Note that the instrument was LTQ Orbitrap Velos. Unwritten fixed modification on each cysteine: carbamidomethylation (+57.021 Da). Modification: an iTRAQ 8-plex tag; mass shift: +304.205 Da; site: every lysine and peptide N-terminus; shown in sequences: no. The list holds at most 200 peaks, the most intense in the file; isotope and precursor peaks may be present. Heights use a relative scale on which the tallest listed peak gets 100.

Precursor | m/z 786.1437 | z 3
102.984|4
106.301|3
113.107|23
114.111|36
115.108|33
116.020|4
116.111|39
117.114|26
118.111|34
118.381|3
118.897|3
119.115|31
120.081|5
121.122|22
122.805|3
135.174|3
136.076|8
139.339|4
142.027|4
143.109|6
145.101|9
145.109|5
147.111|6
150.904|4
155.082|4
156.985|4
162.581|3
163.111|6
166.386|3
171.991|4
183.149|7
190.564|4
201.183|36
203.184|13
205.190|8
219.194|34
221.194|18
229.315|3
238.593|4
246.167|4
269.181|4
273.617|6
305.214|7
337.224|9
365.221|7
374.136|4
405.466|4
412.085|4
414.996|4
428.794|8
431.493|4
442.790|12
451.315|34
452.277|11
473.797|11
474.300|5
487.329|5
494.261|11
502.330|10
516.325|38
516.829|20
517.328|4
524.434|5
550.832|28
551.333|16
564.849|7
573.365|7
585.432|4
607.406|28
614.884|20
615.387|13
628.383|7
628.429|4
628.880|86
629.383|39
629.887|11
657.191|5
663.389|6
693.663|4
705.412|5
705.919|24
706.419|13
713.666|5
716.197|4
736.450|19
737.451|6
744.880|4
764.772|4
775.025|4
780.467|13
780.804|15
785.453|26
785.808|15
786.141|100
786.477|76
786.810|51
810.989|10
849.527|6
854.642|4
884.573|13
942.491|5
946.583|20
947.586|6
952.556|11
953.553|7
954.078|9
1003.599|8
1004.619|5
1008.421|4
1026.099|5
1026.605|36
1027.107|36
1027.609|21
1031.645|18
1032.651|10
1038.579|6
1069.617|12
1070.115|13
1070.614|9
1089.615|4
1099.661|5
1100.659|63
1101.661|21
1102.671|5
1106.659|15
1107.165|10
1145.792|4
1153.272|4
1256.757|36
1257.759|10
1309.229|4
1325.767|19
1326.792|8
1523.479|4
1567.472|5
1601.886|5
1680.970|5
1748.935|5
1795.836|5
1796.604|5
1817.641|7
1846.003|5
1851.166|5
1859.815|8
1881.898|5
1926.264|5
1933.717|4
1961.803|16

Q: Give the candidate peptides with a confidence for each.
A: {"FKFPQPGPIEGVK": "secure"}

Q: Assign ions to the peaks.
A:
precursor³⁺	786.141
b5²⁺	628.880
precursor³⁺ isotope	786.477
y8	1100.659
precursor³⁺ 2nd isotope	786.810
reporter	116.111
b5²⁺ isotope	629.383
b3²⁺	516.325
b5	1256.757
reporter	114.111
reporter	118.111
y1	451.315
reporter	115.108
reporter	119.115
y8²⁺	550.832
y3	607.406
reporter	117.114
b7²⁺	705.919
reporter	113.107
reporter	121.122
y8 isotope	1101.661
y6	946.583
b3²⁺ isotope	516.829
y4	736.450
y10	1325.767
b3	1031.645
y8²⁺ isotope	551.333
precursor-NH3³⁺ isotope	780.804
b2	884.573
b7²⁺ isotope	706.419
precursor-NH3³⁺	780.467
b2²⁺	442.790
b5²⁺ 2nd isotope	629.887
y6²⁺	473.797
int. PGPIE	494.261
b1	452.277
b9²⁺	810.989
b5 isotope	1257.759
b3 isotope	1032.651
y7	1003.599
y10 isotope	1326.792
int. PGPI	365.221
b4²⁺	564.849
intact tag	305.214
y10²⁺	663.389
y4 isotope	737.451
y6 isotope	947.586
y5	849.527
y6²⁺ isotope	474.300
y7 isotope	1004.619
y8 2nd isotope	1102.671
int. PG	155.082
b3²⁺ 2nd isotope	517.328

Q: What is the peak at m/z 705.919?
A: What appears at m/z 705.919 is b7²⁺, namely the first 7 residues (FKFPQPG), charge 2+.

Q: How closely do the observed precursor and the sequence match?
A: The calculated m/z equals 786.1434; accordingly, the error equals +0.4 ppm.

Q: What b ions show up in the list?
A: b1, b2, b3, b4, b5, b7 and b9.

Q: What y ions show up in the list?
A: y1, y3, y4, y5, y6, y7, y8 and y10.